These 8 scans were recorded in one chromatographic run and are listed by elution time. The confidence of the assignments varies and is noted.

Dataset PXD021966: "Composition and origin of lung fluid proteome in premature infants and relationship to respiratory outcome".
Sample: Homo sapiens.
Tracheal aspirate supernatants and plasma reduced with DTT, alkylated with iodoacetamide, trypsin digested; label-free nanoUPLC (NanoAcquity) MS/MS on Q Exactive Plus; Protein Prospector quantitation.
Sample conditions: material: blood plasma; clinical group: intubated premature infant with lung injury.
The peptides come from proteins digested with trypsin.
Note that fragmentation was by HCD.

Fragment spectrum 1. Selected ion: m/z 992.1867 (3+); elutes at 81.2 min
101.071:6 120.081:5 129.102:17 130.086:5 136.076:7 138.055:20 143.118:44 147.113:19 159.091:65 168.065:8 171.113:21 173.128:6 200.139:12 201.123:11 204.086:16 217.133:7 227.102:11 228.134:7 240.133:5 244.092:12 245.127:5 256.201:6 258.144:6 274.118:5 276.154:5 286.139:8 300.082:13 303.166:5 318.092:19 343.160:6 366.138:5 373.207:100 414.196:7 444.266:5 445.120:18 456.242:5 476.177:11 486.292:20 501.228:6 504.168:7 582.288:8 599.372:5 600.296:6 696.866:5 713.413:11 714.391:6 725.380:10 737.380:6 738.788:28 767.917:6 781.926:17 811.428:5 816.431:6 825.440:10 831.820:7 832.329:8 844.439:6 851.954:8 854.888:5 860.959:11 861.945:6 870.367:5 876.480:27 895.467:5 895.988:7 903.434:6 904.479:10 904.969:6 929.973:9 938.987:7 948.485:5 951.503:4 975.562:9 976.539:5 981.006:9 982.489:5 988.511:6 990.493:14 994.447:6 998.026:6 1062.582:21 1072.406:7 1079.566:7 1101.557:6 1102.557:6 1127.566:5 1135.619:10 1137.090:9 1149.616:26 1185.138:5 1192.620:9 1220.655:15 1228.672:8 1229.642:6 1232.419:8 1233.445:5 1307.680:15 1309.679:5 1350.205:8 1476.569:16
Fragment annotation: -
Candidates, best first: no reliable match

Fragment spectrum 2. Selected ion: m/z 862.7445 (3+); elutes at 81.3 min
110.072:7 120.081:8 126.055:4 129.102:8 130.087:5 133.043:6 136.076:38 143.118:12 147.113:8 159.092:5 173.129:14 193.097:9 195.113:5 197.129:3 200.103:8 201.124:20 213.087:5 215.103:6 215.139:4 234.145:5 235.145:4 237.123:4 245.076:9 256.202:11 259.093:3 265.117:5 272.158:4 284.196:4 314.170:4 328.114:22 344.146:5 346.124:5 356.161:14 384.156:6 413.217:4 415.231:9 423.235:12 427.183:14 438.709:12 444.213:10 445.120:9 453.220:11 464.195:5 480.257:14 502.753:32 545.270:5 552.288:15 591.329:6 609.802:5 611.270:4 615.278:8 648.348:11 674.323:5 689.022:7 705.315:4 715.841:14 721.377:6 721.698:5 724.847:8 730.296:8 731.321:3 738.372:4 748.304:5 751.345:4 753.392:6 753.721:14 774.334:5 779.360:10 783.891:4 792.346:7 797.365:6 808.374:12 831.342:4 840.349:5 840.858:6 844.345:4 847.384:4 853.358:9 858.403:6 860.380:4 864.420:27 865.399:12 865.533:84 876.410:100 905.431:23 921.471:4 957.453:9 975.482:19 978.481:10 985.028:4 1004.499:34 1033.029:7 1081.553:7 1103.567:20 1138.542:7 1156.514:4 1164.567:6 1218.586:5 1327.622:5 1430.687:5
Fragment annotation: 147.113: y1 +K; 464.195: y4 +SDD; 611.270: y5 +F; 779.360: y7 +PA; 876.410: y8 +P; 438.709: y8^2+; 975.482: y9 +V; 1138.542: y10 +Y; 705.315: b5; 792.346: b6 +S; 905.431: b7 +L; 453.220: b7^2+; 1004.499: b8 +V; 502.753: b8^2+; 1103.567: b9 +V; 552.288: b9^2+; 1218.586: b10 +D; 609.802: b10^2+; 674.323: b11^2+ +E; 724.847: b12^2+ +T; 129.102: y1-H2O; 130.087: y1-NH3; 858.403: y8-H2O; 774.334: b6-H2O; 444.213: b7-H2O^2+; 1430.687: b12-H2O; 715.841: b12-H2O^2+; 173.129: int(SL-CO); 195.113: int(PP); 197.129: int(VP); 201.124: int(SL); 215.103: int(VD); 237.123: int(TY-CO); 245.076: int(DE); 265.117: int(TY); 314.170: int(VVD); 328.114: int(DET-H2O); 344.146: int(VDE); 346.124: int(DET); 413.217: int(PPAF); 615.278: int(PPAFSD); 120.081: immonium F; 133.043: immonium C(cam); 136.076: immonium Y
Candidates, best first:
1) (+57.02)-RPC(+57.02)FSSLVVDETYVPPAFSDDK (prob. 30%)

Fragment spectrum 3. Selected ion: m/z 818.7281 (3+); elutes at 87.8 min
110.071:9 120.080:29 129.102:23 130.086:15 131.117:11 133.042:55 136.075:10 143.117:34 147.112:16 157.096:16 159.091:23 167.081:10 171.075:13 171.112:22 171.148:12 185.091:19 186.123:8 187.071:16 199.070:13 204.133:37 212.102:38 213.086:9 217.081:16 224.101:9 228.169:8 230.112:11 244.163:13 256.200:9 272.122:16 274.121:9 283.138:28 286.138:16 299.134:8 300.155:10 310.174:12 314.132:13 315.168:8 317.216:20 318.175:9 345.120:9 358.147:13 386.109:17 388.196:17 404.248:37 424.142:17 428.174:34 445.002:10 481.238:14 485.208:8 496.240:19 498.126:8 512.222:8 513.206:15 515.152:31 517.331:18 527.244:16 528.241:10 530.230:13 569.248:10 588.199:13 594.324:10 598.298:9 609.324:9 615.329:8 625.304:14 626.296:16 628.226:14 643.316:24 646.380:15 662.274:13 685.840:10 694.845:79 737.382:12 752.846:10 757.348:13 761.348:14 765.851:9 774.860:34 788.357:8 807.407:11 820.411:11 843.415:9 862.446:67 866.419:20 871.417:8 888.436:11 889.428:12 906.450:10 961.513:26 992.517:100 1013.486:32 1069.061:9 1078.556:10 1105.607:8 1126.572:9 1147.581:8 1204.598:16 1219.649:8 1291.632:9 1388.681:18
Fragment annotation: -
Candidates, best first: no reliable match

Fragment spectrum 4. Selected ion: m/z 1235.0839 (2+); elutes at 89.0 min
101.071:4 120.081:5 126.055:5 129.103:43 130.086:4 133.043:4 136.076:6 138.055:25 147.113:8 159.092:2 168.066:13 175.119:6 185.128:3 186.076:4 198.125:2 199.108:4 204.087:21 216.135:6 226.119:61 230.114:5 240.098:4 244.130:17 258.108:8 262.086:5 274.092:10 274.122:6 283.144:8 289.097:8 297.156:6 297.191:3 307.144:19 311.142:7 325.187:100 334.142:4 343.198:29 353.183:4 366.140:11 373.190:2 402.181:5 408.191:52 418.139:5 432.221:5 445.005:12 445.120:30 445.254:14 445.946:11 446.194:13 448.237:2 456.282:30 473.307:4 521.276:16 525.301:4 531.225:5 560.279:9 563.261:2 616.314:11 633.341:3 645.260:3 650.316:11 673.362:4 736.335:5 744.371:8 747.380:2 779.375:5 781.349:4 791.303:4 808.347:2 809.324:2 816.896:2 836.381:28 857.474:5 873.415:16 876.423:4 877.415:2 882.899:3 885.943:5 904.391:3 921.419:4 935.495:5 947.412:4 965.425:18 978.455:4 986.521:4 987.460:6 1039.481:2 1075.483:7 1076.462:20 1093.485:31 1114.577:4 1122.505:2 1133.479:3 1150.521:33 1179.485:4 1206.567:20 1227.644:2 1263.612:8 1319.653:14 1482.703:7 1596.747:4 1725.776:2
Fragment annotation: 147.113: y1 +K; 307.144: y2 +C(+57.02); 408.191: y3 +T; 521.276: y4 +I; 650.316: y5 +E; 836.381: y7 +GE; 965.425: y8 +E; 1093.485: y9 +Q; 1206.567: y10 +I; 1319.653: y11 +L; 1482.703: y12 +Y; 1596.747: y13 +N; 244.130: b2 +(+57.02)-VS; 343.198: b3 +V; 456.282: b4 +L; 616.314: b5 +C(+57.02); 744.371: b6 +Q; 873.415: b7 +E; 987.460: b8 +N; 1150.521: b9 +Y; 1263.612: b10 +L; 130.086: y1-NH3; 947.412: y8-H2O; 1075.483: y9-H2O; 1076.462: y9-NH3; 226.119: b2-H2O; 325.187: b3-H2O; 129.103: a1; 216.135: a2; 230.114: int(QE-CO); 240.098: int(QE-H2O); 258.108: int(QE); 262.086: int(TC(+57.02)); 274.122: int(LC(+57.02)); 289.097: int(C(+57.02)Q); 373.190: int(VLC(+57.02)); 402.181: int(LC(+57.02)Q); 418.139: int(C(+57.02)QE); 531.225: int(LC(+57.02)QE); 101.071: immonium Q; 133.043: immonium C(cam); 136.076: immonium Y
Candidates, best first:
1) (+57.02)-VSVLC(+57.02)QENYLIQEGEEITC(+57.02)K (prob. 75%)

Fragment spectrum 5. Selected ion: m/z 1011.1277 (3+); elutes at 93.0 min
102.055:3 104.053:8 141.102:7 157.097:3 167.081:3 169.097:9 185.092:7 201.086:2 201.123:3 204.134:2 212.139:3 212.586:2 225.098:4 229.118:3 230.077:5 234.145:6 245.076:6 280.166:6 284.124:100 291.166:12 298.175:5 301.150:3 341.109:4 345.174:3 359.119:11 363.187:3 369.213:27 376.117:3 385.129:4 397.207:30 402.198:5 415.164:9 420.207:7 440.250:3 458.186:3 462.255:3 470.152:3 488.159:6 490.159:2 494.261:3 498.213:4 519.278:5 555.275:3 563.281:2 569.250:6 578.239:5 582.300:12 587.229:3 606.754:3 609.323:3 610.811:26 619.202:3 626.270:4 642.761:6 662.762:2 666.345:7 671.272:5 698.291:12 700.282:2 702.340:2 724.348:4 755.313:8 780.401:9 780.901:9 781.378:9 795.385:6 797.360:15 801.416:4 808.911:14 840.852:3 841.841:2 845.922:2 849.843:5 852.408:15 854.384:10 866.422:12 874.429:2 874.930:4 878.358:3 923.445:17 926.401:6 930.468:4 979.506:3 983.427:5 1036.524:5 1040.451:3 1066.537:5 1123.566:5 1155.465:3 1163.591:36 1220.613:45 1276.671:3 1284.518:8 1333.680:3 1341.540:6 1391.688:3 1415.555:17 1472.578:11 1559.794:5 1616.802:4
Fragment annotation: 204.134: y1 +K(+57.02); 291.166: y2 +S; 420.207: y3 +E; 519.278: y4 +V; 666.345: y5 +F; 781.378: y6 +D; 852.408: y7 +A; 923.445: y8 +A; 1036.524: y9 +L; 1123.566: y10 +S; 1220.613: y11 +P; 610.811: y11^2+; 1616.802: y15; 808.911: y15^2+; 874.429: y16^2+ +M; 225.098: b2 +SH; 385.129: b3 +C(+57.02); 498.213: b4 +I; 569.250: b5 +A; 698.291: b6 +E; 797.360: b7 +V; 926.401: b8 +E; 1040.451: b9 +N; 1155.465: b10 +D; 578.239: b10^2+; 1284.518: b11 +E; 642.761: b11^2+; 1415.555: b12 +M; 849.843: b15^2+ +PAD; 402.198: y3-H2O; 280.166: int(LPS-H2O); 284.124: int(PAD); 298.175: int(LPS); 341.109: int(END-H2O); 359.119: int(END); 369.213: int(PSLA); 376.117: int(DEM); 397.207: int(PADL); 415.164: int(MPAD); 440.250: int(PSLAA); 458.186: int(VEND); 488.159: int(ENDE); 490.159: int(NDEM); 494.261: int(PADLP); 555.275: int(PSLAAD); 102.055: immonium E; 104.053: immonium M; 874.930: y16^2+ iso1
Candidates, best first:
1) SHC(+57.02)IAEVENDEMPADLPSLAADFVESK(+57.02) (prob. 40%)
2) SHC(+57.02)IAEVENDEMPADLPSLAADFVE(+57.02)SK (prob. 30%)
These differ only in where the modification sits.

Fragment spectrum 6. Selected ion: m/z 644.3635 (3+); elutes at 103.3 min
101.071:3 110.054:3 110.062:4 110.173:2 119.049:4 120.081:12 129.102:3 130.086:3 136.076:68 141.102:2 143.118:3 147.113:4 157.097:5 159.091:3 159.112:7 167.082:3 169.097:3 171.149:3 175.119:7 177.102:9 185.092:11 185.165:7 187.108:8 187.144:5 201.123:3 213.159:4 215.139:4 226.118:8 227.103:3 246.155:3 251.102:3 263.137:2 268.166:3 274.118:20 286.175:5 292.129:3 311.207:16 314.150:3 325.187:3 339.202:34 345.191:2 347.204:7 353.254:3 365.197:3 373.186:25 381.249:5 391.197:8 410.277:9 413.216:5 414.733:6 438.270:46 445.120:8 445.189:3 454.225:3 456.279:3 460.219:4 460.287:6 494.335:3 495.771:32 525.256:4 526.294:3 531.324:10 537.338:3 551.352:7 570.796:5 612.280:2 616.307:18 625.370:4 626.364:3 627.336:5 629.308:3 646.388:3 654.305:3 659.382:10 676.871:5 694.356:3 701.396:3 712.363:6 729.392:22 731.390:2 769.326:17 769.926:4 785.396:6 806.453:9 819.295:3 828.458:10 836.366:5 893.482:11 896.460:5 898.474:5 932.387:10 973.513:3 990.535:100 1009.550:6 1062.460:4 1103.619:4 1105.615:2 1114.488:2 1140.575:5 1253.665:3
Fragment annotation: 175.119: y1 +R; 246.155: y2 +A; 347.204: y3 +T; 460.287: y4 +L; 531.324: y5 +A; 659.382: y6 +Q; 806.453: y7 +F; 893.482: y8 +S; 990.535: y9 +P; 495.771: y9^2+; 1103.619: y10 +I; 292.129: b2 +(+57.02)-FS; 391.197: b3 +V; 616.307: b6 +PAG; 729.392: b7 +I; 828.458: b8 +V; 973.513: y9-NH3; 274.118: b2-H2O; 373.186: b3-H2O; 177.102: a1; 701.396: a7; 141.102: int(PA-CO); 157.097: int(PS-CO); 159.112: int(SV-CO); 167.082: int(PS-H2O); 169.097: int(PA); 185.092: int(PS); 185.165: int(IV-CO); 187.108: int(SV); 187.144: int(LT-CO); 213.159: int(IV); 215.139: int(LT); 226.118: int(PAG); 268.166: int(VPA); 286.175: int(ALT); 325.187: int(VPAG); 339.202: int(PAGI); 438.270: int(PAGIV); 460.219: int(PSFQ); 551.352: int(PAGIVI); 101.071: immonium Q; 120.081: immonium F
Candidates, best first:
1) (+57.02)-FSVPAGIVIPSFQALTAR (prob. 70%)

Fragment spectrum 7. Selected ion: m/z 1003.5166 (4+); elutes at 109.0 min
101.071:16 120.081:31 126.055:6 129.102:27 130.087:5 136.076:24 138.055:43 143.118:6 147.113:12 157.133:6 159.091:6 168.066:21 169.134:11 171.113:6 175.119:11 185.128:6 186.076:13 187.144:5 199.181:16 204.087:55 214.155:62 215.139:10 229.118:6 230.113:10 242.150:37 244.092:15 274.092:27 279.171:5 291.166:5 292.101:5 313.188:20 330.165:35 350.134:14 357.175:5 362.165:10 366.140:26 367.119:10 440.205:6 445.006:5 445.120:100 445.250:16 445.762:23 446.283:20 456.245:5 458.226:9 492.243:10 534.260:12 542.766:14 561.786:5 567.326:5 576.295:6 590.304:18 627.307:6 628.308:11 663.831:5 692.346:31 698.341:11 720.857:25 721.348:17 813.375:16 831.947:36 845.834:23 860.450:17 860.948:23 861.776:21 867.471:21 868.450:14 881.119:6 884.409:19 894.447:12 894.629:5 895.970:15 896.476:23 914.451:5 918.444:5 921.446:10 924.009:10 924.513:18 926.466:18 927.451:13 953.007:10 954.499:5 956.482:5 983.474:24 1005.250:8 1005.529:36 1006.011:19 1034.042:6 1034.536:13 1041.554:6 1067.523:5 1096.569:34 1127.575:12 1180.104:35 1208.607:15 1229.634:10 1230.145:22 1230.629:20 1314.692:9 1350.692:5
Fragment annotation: 147.113: y1 +K; 291.166: y3 +GS; 1096.569: y10; 831.947: y15^2+; 867.471: y16^2+ +A; 924.009: y17^2+ +L; 1005.529: y18^2+ +Y; 1180.104: y21^2+ +YDA; 1229.634: y22^2+ +V; 1314.692: y24^2+ +GL; 242.150: b2 +(+57.02)-AI; 313.188: b3 +A; 627.307: b6 +ANE; 698.341: b7 +A; 813.375: b8 +D; 884.409: b9 +A; 983.474: b10 +V; 129.102: y1-H2O; 130.087: y1-NH3; 101.071: a1; 214.155: a2; 244.092: int(DAG); 330.165: int(TLD); 350.134: int(YDA); 357.175: int(ADAV); 567.326: int(PNNLK); 120.081: immonium F; 136.076: immonium Y; 924.513: y17^2+ iso1; 1230.145: y22^2+ iso1
Candidates, best first:
1) (+57.02)-AIAANEADAVTLDAGLVYDAYLAPNNLKPVVAEFYGSK (prob. 35%)

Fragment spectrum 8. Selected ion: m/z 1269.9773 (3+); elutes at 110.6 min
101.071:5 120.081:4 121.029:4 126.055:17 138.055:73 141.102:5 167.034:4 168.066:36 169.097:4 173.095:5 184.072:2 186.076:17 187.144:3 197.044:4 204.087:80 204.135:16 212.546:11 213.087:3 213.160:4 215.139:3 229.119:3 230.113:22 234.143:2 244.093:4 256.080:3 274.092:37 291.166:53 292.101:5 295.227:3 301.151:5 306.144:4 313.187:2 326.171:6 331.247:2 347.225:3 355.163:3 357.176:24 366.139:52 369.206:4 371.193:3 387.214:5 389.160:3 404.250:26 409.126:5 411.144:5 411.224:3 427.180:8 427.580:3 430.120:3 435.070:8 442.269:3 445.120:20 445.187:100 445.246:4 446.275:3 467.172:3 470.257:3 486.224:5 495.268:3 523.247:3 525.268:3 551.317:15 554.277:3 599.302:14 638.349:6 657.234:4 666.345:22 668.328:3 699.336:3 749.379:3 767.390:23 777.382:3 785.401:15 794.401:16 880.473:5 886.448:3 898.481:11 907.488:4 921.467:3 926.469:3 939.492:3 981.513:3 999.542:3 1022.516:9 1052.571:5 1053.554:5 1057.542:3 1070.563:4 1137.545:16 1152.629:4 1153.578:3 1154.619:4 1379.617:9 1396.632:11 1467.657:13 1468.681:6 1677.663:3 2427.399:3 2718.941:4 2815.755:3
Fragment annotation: -
Candidates, best first: not identified